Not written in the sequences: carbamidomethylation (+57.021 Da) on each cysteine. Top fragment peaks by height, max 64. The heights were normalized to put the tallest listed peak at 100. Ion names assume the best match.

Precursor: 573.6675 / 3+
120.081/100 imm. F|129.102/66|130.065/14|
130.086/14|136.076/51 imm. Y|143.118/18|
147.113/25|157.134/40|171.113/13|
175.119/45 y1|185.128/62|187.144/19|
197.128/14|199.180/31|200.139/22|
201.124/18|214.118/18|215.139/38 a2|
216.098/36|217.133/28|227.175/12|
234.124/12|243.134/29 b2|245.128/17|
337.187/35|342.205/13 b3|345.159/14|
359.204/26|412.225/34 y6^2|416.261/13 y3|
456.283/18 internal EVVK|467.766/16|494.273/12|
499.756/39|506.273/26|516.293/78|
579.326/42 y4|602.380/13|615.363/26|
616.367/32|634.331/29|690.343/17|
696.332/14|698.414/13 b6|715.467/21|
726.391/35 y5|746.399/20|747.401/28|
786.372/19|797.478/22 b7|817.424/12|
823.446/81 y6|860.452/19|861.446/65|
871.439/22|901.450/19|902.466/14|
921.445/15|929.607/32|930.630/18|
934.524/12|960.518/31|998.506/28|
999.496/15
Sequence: LEVVKEVVPFYIQR
Chance of being right: 99%
Alternatives: none found
Mods: none
Molecular formula: C82H131N19O21
Monoisotopic mass: 1717.9767 Da
Error: +2.3 ppm
Cleavages seen: 9 of 13
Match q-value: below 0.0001
Source protein: glutathione transferase (100115049, A0A7M6US12)
Organism: Nasonia vitripennis

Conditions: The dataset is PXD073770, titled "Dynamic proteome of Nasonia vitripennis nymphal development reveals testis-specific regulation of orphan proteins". The sample analysed here came from Nasonia vitripennis. The proteins were cleaved with trypsin. MS used: Q Exactive HF.